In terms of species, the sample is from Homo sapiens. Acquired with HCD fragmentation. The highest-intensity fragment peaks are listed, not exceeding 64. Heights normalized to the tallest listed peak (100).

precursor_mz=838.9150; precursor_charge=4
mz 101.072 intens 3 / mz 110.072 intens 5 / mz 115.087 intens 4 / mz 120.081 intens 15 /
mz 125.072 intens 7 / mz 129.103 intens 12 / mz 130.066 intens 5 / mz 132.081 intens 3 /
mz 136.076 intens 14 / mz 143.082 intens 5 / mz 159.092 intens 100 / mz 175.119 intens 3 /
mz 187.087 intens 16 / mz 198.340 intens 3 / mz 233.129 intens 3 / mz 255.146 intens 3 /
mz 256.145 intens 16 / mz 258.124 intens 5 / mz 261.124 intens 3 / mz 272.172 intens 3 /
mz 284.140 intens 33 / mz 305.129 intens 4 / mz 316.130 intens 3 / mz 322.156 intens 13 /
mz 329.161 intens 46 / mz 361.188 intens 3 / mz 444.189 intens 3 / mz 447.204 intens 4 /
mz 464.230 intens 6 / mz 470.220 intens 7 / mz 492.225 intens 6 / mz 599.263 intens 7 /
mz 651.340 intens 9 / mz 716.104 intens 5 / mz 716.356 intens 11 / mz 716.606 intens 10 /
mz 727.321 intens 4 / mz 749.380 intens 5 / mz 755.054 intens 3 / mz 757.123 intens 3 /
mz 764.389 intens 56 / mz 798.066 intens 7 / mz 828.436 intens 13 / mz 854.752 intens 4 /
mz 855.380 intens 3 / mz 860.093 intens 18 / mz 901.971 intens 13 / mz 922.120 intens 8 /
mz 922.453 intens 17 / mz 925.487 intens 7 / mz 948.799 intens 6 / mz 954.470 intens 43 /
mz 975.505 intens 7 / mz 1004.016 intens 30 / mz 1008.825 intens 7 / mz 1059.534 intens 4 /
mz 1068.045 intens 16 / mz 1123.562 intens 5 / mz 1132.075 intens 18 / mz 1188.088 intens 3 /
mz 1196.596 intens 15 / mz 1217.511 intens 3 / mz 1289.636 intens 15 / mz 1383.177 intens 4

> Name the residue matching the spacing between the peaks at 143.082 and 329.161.
The gap comes to 186.079. The residue that fits is tryptophan (W), residue mass 186.079.

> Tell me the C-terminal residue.
Arginine, R.

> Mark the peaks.
175.119 = y1+ +R, 272.172 = y2+ +P, 828.436 = y8+, 925.487 = y9+ +P, 651.340 = y12++ +YGR, 764.389 = y14++ +PE, 901.971 = y16++ +FK, 975.505 = y17++ +F, 1004.016 = y18++ +G, 1068.045 = y19++ +Q, 1132.075 = y20++ +Q, 755.054 = y20+++, 1196.596 = y21++ +E, 798.066 = y21+++, 1289.636 = y22++ +W, 860.093 = y22+++, 922.120 = y23+++ +W, 954.470 = y24+++ +P, 1008.825 = y25+++ +Y, 143.082 = b2+ +AA, 329.161 = b3+ +W, 492.225 = b4+ +Y, 255.146 = y2-NH3+, 1059.534 = y19-NH3++, 1123.562 = y20-NH3++, 1188.088 = y21-NH3++, 125.072 = b2-H2O+, 115.087 = a2+, 464.230 = a4+, 233.129 = internal YP-CO, 256.145 = internal PW-CO, 258.124 = internal AW, 261.124 = internal YP, 284.140 = internal PW, 316.130 = internal WE, 444.189 = internal WEQ, 447.204 = internal WYP, 470.220 = internal PWW, 599.263 = internal PWWE, 727.321 = internal PWWEQ, 855.380 = internal PWWEQQ, 101.072 = immonium Q, 120.081 = immonium F, 136.076 = immonium Y, 159.092 = immonium W, 922.453 = y23+++ isotope

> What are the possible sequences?
AAWYPWWEQQGFFKPEYGRPNVSAANPR
Reliability: confident

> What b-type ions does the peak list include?
b2, b3 and b4.

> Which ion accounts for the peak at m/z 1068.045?
m/z 1068.045 is due to y19++, that is, the last 19 residues (QGFFKPEYGRPNVSAANPR), charge 2+.